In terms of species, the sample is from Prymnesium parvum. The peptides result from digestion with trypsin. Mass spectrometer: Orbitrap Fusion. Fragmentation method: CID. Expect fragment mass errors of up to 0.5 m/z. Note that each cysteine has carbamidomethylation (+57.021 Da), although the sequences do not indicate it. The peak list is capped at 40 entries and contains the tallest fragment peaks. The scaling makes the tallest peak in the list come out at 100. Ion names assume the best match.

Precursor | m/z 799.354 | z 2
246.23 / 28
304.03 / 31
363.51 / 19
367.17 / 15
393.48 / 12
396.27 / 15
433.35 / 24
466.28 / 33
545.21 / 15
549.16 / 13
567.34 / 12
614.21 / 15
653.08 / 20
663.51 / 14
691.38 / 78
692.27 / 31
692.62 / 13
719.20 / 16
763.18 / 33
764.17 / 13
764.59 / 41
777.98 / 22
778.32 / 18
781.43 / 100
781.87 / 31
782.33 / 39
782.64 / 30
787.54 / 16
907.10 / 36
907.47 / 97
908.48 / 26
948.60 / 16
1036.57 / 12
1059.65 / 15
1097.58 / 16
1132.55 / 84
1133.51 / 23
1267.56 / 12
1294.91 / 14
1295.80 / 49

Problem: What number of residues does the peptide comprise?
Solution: 13 residues long.

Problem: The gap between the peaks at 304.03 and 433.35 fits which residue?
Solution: That is a gap of 129.32, so it matches glutamate (E) (residue mass 129.04).

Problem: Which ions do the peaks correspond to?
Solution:
304.03  y2
433.35  y3
466.28  b4
545.21  b5-H2O or y4-NH3
691.38  y5 or b6
907.10  y7
1036.57  b9
1132.55  y9
1133.51  y9 isotope

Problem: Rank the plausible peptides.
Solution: (-17.03)-QPTRPQTDEEEER (0.99)

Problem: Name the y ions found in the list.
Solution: y2, y3, y7 and y9.